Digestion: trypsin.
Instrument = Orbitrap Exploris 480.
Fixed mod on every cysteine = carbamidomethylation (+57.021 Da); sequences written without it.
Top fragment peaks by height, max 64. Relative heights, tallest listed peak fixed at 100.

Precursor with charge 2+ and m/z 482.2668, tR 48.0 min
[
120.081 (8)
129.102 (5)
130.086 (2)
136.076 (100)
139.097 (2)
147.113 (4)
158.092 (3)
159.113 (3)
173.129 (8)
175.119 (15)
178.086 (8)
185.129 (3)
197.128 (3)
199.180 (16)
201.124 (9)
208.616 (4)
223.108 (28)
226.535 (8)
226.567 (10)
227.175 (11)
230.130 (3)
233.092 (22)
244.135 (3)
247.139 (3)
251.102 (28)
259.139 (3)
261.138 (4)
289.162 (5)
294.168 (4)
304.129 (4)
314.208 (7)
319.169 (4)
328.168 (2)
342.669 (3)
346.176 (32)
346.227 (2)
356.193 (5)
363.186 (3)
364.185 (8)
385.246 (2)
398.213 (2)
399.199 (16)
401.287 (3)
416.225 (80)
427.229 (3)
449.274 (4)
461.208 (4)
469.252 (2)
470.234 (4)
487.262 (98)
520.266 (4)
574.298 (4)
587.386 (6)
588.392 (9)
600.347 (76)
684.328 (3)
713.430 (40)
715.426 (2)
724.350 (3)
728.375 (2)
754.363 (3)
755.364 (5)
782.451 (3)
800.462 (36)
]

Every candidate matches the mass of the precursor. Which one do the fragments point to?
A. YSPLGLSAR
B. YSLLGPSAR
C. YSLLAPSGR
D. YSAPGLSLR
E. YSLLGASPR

Answer: C, YSLLAPSGR. For the b and y ions, the match counts are 4 for A, 8 for B, 11 for C, 4 for D and 8 for E.

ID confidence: 0.99
Labelled peaks: 136.08 (imm(Y)) | 158.09 (y1-NH3+) | 173.13 (internal SL-CO) | 175.12 (y1+) | 185.13 (internal LA) | 199.18 (internal LL-CO) | 201.12 (internal SL) | 208.62 (y4++) | 223.11 (a2+) | 227.18 (internal LL) | 233.09 (b2-H2O+) | 244.14 (y5++) | 251.10 (b2+) | 314.21 (internal SLL) | 319.17 (y3+) | 346.18 (b3-H2O+) | 364.19 (b3+) | 385.25 (internal SLLA) | 398.21 (y4-H2O+) | 399.20 (y4-NH3+) | 416.23 (y4+) | 469.25 (y5-H2O+) | 470.23 (y5-NH3+) | 487.26 (y5+) | 600.35 (y6+) | 713.43 (y7+) | 782.45 (y8-H2O+) | 800.46 (y8+)